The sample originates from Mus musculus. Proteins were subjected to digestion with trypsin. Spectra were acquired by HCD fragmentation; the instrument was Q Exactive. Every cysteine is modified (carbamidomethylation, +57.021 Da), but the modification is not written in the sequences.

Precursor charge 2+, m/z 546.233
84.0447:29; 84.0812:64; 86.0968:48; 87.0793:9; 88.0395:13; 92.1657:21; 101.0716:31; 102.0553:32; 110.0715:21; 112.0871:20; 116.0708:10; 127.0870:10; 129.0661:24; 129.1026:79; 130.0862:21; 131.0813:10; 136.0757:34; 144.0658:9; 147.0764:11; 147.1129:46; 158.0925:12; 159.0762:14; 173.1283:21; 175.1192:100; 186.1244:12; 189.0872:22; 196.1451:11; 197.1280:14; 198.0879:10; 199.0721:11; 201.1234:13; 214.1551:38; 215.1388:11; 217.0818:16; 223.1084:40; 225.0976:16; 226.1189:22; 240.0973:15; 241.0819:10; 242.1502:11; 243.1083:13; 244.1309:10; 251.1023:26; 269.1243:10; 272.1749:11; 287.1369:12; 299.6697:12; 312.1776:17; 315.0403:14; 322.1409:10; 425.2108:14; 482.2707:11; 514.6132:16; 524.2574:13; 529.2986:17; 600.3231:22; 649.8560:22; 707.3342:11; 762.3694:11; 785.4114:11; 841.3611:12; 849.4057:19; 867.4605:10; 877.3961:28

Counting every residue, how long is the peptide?
9 amino acid residues.

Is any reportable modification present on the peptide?
Nope.

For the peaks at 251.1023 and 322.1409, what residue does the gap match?
The distance between the peaks is 71.0386, which fits the residue mass of alanine (A), 71.0371.

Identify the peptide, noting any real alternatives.
1. SYAMDPDHR [confident]

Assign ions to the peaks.
| m/z | ion |
|---|---|
| 175.12 | y_1 |
| 223.11 | a_2 |
| 136.08 | imm. Y |
| 251.10 | b_2 |
| 110.07 | imm. H |
| 112.09 | imm. R-17 |
| 312.18 | y_2 |
| 524.26 | y_4 |
| 88.04 | imm. D |
| 158.09 | y_1-17 |
| 841.36 | y_7 |
| 322.14 | b_3 |